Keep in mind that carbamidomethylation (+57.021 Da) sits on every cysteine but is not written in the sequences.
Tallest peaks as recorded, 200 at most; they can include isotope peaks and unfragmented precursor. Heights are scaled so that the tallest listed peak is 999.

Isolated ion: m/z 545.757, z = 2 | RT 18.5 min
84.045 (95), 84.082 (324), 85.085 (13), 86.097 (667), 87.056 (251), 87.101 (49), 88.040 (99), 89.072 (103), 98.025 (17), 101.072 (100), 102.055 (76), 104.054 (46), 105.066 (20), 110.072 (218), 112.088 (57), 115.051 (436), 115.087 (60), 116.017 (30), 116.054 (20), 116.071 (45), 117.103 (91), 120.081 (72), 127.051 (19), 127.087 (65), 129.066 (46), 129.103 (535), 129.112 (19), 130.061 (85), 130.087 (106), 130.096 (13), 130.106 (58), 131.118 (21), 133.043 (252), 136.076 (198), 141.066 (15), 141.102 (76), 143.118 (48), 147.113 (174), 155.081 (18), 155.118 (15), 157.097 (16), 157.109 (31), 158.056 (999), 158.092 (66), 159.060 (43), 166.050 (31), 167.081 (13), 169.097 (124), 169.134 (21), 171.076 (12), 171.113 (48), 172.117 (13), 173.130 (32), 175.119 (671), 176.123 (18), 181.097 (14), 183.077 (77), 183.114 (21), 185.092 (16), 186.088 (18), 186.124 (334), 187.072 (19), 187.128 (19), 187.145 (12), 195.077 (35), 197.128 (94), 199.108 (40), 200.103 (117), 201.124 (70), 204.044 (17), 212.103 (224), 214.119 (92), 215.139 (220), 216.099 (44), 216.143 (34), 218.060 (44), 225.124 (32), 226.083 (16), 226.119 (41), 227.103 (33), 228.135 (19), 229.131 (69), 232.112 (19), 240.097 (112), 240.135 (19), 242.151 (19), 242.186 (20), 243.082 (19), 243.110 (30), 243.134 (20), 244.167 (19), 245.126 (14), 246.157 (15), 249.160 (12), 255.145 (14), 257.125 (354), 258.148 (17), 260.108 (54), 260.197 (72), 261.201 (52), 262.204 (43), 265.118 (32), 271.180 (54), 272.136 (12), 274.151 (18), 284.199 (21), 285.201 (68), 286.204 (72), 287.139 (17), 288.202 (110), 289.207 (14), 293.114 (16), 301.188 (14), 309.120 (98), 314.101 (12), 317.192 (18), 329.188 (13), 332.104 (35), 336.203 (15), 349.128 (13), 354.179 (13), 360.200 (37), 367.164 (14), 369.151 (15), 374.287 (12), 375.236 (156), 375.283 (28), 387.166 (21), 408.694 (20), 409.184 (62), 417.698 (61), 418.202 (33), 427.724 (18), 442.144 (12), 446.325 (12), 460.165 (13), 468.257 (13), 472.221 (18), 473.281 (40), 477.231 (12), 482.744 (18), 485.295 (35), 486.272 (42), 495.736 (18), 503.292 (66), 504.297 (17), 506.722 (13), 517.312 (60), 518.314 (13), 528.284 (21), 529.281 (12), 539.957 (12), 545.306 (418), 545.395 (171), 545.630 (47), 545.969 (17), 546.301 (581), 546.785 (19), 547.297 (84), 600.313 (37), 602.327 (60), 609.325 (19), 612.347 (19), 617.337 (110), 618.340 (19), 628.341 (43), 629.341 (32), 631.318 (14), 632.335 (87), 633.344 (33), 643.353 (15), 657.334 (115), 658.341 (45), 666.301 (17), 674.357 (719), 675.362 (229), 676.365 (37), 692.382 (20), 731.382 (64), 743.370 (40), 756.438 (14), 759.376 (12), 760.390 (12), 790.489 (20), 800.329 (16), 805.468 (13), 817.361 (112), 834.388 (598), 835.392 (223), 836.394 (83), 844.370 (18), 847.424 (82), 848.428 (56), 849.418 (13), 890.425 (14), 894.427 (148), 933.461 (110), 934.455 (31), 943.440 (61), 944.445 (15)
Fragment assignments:
84.045 → Q-NH3 immonium
86.097 → L/I immonium
87.056 → N immonium
87.101 → L/I immonium 13C
101.072 → Q immonium
112.088 → R-NH3 immonium
129.112 → R immonium
130.061 → a(1)
133.043 → C(cam) immonium
157.109 → y(1)-H2O
158.056 → b(1)
158.092 → y(1)-NH3
159.060 → b(1) 13C
173.130 → int. SI-CO
175.119 → y(1)
176.123 → y(1) 13C
183.114 → int. SI-H2O
201.124 → int. SI
216.099 → int. QS
218.060 → int. CG
229.131 → a(2)
232.112 → int. VC-CO
240.097 → b(2)-NH3
243.110 → int. NQ
257.125 → b(2)
260.108 → int. VC
271.180 → y(2)-NH3
288.202 → y(2)
289.207 → y(2) 13C
332.104 → int. CGN
375.236 → y(3)
408.694 → y(7)-H2O 2+
409.184 → y(7)-NH3 2+
417.698 → y(7) 2+
418.202 → y(7) 2+ 13C
486.272 → y(4)-NH3
503.292 → y(4)
504.297 → y(4) 13C
600.313 → y(5)-NH3
617.337 → y(5)
618.340 → y(5) 13C
657.334 → y(6)-NH3
658.341 → y(6)-NH3 13C
674.357 → y(6)
675.362 → y(6) 13C
676.365 → y(6) 13C2
817.361 → y(7)-NH3
834.388 → y(7)
835.392 → y(7) 13C
836.394 → y(7) 13C2
933.461 → y(8)
Sequence: (carb)-NVCGNQSIR 99%
Modified residues: carbamylation on the N-terminus
Calculated monoisotopic mass: 1089.4985 Da
Matched intensity: 46%
Backbone bonds with an ion: 8 of 8
Source protein: Eosinophil cationic protein (RNASE3, P12724)
Location: 80-88
Residues whose order the peaks leave open: none

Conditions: In terms of species, the sample is from Homo sapiens. The sample: material: lung tissue; clinical group: lung squamous cell carcinoma tumor; method: label-free LC-MS/MS, Q Exactive, basic reversed-phase fractionation; fraction: bRPLC fraction 11. Which fragmentation method? HCD.